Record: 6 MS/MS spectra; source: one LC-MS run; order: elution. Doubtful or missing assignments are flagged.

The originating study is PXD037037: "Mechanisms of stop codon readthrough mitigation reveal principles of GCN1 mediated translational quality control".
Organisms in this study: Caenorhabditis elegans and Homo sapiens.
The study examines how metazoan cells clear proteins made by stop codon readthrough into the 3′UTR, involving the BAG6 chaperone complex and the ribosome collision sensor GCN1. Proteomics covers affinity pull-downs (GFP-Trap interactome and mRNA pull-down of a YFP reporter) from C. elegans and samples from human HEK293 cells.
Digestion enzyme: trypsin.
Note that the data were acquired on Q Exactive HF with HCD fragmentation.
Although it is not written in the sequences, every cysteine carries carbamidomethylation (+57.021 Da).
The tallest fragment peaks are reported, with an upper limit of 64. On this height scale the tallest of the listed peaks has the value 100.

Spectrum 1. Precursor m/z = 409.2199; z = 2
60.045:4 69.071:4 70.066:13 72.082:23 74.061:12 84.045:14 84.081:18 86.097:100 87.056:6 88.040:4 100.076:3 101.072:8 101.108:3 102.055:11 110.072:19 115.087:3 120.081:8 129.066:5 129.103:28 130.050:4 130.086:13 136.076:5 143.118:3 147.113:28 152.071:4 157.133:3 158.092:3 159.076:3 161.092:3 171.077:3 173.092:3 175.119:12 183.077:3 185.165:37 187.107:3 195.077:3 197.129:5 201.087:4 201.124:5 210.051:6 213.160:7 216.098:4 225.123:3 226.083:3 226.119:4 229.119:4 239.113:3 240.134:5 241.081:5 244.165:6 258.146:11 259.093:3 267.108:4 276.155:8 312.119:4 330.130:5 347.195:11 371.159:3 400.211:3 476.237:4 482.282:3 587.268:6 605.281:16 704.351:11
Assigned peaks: imm. L/I 86.097, a2 185.165, y1 147.113, y1-H2O 129.103, imm. V 72.082, imm. K-NH3 84.081, y5 605.281, imm. E-H2O 84.045, y1-NH3 130.086, imm. E 102.055, y6 704.351, y2-H2O 258.146, y3 347.195, y2 276.155, b2 213.160, y5-H2O 587.268, int VE-CO 201.124, int EE-H2O 241.081, int EEA 330.130, int EEA-H2O 312.119, int EA 201.087, y4 476.237, int VE 229.119, int EE 259.093, int EA-CO 173.092, imm. K 101.108, precursor-H2O++ 400.211, int EA-H2O 183.077
Putative IDs:
1. IVEEAEK: high, 95%
Chemical formula: C35H60N8O14
Matched intensity: 68%
Residues whose order the peaks leave open: none

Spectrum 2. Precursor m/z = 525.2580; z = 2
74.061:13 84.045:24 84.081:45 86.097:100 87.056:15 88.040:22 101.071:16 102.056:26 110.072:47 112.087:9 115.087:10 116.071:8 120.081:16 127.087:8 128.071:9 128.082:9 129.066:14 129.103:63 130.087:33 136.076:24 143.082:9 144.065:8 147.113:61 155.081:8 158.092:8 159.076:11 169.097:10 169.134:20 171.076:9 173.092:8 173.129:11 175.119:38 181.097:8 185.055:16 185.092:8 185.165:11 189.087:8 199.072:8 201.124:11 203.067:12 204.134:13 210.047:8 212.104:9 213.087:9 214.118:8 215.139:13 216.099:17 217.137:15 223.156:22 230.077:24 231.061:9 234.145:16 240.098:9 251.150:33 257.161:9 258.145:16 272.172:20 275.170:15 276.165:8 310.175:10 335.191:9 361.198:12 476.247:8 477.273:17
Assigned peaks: imm. L/I 86.097, y1-H2O 129.103, y1 147.113, imm. K-NH3 84.081, y1-NH3 130.087, imm. E 102.056, imm. E-H2O 84.045, b2 230.077, a1 88.040, y2 234.145, imm. N 87.056, imm. T 74.061, y3 335.191
Putative IDs:
1. DNETIAATSK: low, 50%

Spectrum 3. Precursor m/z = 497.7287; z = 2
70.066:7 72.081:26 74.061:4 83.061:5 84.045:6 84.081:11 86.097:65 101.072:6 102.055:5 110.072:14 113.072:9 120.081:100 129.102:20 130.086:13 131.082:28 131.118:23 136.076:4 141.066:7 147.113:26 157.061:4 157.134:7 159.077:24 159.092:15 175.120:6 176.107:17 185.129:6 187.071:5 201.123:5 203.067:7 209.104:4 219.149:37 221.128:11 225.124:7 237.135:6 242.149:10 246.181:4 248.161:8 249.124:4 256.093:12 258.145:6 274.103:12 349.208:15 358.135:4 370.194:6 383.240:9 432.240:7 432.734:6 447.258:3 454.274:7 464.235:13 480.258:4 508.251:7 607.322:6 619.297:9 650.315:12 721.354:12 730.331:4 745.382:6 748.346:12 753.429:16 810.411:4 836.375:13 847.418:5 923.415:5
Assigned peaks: a2 131.082, y1 147.113, b2 159.077, y1-H2O 129.102, y3 349.208, imm. W 159.092, y1-NH3 130.086, y7 836.375, y4 464.235, y6 721.354, y5 650.315, b3 274.103, b3-H2O 256.093, imm. K-NH3 84.081, y2 248.161, b2-H2O 141.066, y8 923.415, imm. T 74.061
Putative IDs:
1. ASDAWDTTK: very high, 98%
Chemical formula: C42H63N11O17
Matched intensity: 32%
Residues whose order the peaks leave open: none

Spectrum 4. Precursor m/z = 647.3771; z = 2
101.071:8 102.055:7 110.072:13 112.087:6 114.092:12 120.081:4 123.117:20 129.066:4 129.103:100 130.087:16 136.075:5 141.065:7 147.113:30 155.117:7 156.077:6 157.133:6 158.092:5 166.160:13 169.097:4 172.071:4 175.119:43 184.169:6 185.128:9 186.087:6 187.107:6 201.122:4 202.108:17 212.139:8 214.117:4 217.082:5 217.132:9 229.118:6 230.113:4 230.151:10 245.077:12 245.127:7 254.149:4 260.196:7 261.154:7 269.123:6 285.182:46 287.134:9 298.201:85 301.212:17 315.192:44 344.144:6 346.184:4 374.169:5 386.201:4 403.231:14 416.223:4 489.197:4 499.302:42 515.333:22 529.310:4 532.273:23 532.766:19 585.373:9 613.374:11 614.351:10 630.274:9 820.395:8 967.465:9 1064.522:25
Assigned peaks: no ion series assigned
Putative IDs: no peptide assigned

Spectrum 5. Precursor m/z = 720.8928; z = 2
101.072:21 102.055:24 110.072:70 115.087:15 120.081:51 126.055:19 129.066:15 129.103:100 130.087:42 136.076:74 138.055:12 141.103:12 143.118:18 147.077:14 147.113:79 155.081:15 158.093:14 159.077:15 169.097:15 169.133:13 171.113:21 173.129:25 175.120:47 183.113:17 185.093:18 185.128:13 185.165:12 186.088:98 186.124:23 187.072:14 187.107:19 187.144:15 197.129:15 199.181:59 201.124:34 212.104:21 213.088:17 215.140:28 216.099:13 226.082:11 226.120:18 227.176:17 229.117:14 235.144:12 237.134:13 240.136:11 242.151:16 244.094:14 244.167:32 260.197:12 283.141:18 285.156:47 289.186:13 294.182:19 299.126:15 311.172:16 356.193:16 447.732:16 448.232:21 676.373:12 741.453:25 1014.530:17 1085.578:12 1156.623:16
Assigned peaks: y1-H2O 129.103, b2 186.088, y1 147.113, b3 285.156, y1-NH3 130.087, y2-NH3 201.124, y7 741.453, imm. E 102.055, int VAA 242.151, b4 356.193, y12 1156.623, a2 158.093, y3 289.186, y11 1085.578, y14-H2O++ 676.373
Putative IDs:
1. ANVAAGTDPELLAAK: high, 85%
Chemical formula: C62H105N17O22
Matched intensity: 35%
Residues whose order the peaks leave open: A1-N2, A5-D8, P9-L12

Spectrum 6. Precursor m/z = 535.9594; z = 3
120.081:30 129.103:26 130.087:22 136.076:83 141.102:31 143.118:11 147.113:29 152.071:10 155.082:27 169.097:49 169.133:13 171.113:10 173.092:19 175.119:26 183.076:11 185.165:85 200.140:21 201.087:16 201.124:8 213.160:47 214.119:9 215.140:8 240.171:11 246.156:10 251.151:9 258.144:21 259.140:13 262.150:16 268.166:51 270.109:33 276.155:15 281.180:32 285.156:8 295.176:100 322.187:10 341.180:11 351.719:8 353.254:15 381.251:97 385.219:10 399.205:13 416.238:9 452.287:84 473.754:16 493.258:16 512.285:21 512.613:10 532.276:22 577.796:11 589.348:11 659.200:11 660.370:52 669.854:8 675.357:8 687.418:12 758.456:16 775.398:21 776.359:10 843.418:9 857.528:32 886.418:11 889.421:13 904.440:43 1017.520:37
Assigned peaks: no ion series assigned
Putative IDs: not identified